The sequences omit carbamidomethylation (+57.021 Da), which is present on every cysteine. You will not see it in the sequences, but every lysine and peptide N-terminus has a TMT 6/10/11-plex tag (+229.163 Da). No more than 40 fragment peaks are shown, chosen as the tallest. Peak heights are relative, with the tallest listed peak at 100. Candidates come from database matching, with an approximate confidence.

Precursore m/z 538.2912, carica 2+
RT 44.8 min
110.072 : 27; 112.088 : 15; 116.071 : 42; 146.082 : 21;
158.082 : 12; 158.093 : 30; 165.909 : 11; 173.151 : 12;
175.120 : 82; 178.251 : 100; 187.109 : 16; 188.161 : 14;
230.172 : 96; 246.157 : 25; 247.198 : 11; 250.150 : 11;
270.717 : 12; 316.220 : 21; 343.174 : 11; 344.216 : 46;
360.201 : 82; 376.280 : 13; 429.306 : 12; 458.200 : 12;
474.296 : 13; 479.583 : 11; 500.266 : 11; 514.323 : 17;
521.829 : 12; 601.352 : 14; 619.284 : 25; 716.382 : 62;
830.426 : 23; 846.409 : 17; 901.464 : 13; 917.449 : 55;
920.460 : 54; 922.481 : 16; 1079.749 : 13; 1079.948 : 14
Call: NIGSDNAR
Assignment confidence: 0.99
Alternatives: nothing close
Monoisotopic mass: 1074.5621 Da | From protein: FAD:protein FMN transferase (Dhaf_1504, B8FP31)
Assignments:
175.120 y1
246.157 y2
360.201 y3
619.284 y6
344.216 b1
514.323 b3
601.352 b4
716.382 b5
830.426 b6
901.464 b7
158.093 y1-NH3
343.174 y3-NH3
458.200 y4-NH3
316.220 a1
429.306 a2
112.088 Imm-R-NH3
230.172 whole tag

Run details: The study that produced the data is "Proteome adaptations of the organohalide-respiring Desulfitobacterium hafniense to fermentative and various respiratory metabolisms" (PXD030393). The sample was taken from Desulfitobacterium hafniense DCB-2. Recorded for this sample: strain: DCB-2; material: cells; extract: OFF-Gel peptide fraction; fraction: 07. Protease: trypsin. The mass spectrometer used was Orbitrap Fusion Lumos, with HCD as the fragmentation method.